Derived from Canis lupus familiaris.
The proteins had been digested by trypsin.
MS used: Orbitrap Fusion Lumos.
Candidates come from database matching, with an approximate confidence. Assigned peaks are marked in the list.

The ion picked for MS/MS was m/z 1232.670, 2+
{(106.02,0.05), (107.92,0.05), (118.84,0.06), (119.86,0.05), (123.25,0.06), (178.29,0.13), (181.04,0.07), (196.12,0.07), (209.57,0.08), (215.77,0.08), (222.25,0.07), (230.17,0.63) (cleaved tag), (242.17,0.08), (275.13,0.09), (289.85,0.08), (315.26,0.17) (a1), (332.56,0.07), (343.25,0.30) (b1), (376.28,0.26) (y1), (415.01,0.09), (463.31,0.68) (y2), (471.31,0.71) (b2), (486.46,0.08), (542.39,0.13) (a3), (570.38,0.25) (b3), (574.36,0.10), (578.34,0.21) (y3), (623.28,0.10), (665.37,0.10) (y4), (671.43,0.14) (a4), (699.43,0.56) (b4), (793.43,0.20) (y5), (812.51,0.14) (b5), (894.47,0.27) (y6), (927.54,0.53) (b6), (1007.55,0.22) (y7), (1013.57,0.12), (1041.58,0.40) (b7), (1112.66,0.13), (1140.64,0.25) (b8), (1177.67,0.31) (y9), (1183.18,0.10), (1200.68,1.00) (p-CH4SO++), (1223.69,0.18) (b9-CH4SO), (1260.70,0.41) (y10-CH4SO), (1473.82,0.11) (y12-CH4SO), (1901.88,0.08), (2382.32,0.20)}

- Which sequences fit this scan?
  (tmt)-LQVELDNVM(ox)GLLTQSDSK(tmt) (secure)

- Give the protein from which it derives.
  Myosin-9 (MYH9, Q258K2), residues 1278 to 1295.

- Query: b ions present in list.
  b1, b2, b3, b4, b5, b6, b7 and b8.

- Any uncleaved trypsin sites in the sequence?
  Zero.

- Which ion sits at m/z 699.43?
  That's b4 at m/z 699.43, in other words the first 4 residues (LQVE), charge 1+.